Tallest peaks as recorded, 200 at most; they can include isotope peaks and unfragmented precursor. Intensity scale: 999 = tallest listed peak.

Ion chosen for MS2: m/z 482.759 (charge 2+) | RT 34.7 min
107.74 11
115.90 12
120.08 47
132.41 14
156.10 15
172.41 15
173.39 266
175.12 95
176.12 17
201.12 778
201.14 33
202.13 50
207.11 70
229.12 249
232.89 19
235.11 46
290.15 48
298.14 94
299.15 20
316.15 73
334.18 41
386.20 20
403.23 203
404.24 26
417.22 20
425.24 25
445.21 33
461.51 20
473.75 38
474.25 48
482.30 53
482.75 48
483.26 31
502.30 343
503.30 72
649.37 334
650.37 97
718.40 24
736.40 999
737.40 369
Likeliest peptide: DLSFVIDR (secure)
Mods: none
Molecular formula: C43H69N11O14
Bond coverage: 7 of 7
Precursor neutral mass: 963.503 Da
Assigned peaks: 175.12: y1, 290.15: y2, 403.23: y3, 502.30: y4, 649.37: y5, 736.40: y6, 425.24: y7++, 229.12: b2, 316.15: b3, 386.20: y3-NH3, 298.14: b3-H2O, 445.21: b4-H2O, 201.12: a2, 473.75: p-H2O++, 474.25: p-NH3++, 207.11: internal SF-CO, 235.11: internal SF, 334.18: internal SFV, 120.08: immonium F, 176.12: y1 iso1, 202.13: a2 iso1, 299.15: b3-H2O iso1, 404.24: y3 iso1, 503.30: y4 iso1, 650.37: y5 iso1, 737.40: y6 iso1

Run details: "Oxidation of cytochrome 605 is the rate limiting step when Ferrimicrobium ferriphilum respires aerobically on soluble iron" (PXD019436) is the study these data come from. The sample was taken from Ferrimicrobium acidiphilum DSM 19497. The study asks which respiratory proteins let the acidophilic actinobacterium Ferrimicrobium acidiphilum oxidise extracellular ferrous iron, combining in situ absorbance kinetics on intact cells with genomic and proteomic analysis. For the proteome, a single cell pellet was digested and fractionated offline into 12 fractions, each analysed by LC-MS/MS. Conditions of this sample: run type: fraction series; strain: DSM 19497; material: cells; fraction: basic reverse phase fraction 08. The digesting enzyme was trypsin. Setup: Orbitrap Fusion, HCD.